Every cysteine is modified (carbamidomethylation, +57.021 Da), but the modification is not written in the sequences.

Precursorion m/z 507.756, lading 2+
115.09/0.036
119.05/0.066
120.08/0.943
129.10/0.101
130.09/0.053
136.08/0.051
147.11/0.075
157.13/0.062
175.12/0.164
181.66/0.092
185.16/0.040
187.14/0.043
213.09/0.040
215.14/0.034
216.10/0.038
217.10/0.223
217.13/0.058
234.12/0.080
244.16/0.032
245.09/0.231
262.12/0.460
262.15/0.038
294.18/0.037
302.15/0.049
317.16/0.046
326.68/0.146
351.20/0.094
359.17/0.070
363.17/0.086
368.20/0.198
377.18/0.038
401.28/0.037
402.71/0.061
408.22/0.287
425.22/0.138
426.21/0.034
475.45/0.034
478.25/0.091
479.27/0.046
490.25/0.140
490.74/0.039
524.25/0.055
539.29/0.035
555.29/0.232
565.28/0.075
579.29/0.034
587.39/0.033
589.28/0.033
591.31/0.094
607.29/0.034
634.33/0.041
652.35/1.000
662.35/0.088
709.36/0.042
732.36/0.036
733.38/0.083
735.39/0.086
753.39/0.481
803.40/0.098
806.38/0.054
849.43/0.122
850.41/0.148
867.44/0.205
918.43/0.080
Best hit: FNTPFGGFK
Match confidence: 0.99
Lower-ranked matches: none
Molecular formula: C50H67N11O12 | Share of listed intensity explained: 70% | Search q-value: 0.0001 | Precursor neutral mass: 1013.497 Da | Residues whose order the peaks leave open: none
Fragment ions: 147.11 is y(1), 294.18 is y(2), 351.20 is y(3), 408.22 is y(4), 555.29 is y(5), 652.35 is y(6), 326.68 is y(6)²⁺, 753.39 is y(7), 867.44 is y(8), 262.12 is b(2), 363.17 is b(3), 607.29 is b(5), 129.10 is y(1)-H2O, 130.09 is y(1)-NH3, 735.39 is y(7)-H2O, 368.20 is y(7)-H2O²⁺, 849.43 is y(8)-H2O, 850.41 is y(8)-NH3, 425.22 is y(8)-H2O²⁺, 245.09 is b(2)-NH3, 589.28 is b(5)-H2O, 234.12 is a(2), 579.29 is a(5), 216.10 is internal NT, 302.15 is internal PFG, 359.17 is internal PFGG, 120.08 is imm. F

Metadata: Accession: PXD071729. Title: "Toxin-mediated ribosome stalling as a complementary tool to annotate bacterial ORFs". Species sampled: Mycobacterium tuberculosis H37Rv. Protease used: trypsin. Instrument: Orbitrap Eclipse.